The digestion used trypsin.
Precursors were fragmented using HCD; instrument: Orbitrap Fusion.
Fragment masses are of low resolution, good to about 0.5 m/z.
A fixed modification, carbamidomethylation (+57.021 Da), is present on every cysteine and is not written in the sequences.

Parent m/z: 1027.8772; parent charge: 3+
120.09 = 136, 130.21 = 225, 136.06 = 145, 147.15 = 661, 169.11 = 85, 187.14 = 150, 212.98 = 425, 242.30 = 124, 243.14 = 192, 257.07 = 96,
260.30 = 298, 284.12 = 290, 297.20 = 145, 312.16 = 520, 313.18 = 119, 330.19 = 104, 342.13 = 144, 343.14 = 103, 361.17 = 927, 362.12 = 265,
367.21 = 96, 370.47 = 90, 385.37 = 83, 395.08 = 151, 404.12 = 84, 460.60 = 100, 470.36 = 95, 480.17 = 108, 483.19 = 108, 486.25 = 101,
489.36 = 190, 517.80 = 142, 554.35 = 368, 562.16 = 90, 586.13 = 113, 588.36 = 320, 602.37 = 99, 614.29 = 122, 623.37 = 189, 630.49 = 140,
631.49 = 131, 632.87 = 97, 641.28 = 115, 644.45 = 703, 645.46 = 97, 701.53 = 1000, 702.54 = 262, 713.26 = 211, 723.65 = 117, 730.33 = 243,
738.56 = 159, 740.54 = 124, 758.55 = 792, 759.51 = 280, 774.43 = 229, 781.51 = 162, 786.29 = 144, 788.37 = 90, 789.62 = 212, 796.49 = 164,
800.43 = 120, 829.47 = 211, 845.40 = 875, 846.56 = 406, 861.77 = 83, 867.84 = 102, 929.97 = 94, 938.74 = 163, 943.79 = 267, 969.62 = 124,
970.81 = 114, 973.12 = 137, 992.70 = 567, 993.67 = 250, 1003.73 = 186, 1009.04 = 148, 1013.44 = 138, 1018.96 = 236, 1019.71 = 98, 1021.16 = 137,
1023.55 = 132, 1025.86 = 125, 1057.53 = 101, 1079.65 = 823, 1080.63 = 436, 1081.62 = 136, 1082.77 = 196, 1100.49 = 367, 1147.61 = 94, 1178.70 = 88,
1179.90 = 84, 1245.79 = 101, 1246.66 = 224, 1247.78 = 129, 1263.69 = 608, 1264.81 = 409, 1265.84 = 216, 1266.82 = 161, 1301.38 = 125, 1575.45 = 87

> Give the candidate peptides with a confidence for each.
IGGAAFLAQGTLYPDVIESVSFSGGPSVTIK
Posterior probability: 99%
Alternatives: none

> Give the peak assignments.
imm(F) 120.09; imm(Y) 136.06; y1 147.15; y2-H2O 242.30; y2 260.30; y3 361.17; y3 isotope 362.12; b7 630.49; y6 644.45; y6 isotope 645.46; y7 or b8 701.53; b15²⁺ 738.56; y8-H2O 740.54; y8 758.55; y8 isotope 759.51; b16²⁺ 788.37; b9 829.47; y9 845.40; y9 isotope 846.56; y17²⁺ 861.77; b19-H2O²⁺ 943.79; b11-H2O 969.62; y10 992.70; y10 isotope 993.67; y11 1079.65; y11 isotope 1080.63; b12 1100.49; y12 1178.70; b13-H2O 1245.79; b13-NH3 1246.66; b13-NH3 isotope 1247.78; b13 1263.69; b13 isotope 1264.81

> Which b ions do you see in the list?
b7, b9, b12, b13, b15 and b16.

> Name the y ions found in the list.
y1, y2, y3, y6, y8, y9, y10, y11, y12 and y17.

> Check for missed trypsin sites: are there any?
No missed sites.